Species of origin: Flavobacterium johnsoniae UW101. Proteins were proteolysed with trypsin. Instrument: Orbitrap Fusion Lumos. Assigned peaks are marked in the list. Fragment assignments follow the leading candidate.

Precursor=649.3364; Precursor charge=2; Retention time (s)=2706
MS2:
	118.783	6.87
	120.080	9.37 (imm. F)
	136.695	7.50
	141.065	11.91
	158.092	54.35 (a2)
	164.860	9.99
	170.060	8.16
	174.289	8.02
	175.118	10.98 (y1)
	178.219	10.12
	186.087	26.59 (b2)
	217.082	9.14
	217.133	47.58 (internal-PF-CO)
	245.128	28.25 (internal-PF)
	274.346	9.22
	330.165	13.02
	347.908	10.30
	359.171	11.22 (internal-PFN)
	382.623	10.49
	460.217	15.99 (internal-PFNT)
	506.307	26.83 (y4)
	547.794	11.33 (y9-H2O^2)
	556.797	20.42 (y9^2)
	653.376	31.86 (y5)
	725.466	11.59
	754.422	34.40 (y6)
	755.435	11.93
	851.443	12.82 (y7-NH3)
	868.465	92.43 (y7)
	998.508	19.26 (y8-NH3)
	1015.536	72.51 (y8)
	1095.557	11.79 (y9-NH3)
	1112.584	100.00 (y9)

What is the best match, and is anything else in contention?
  NAPFNTFFLAR (99%)

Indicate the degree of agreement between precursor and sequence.
m/z calculated: 649.3380. Resulting error: -2.5 ppm.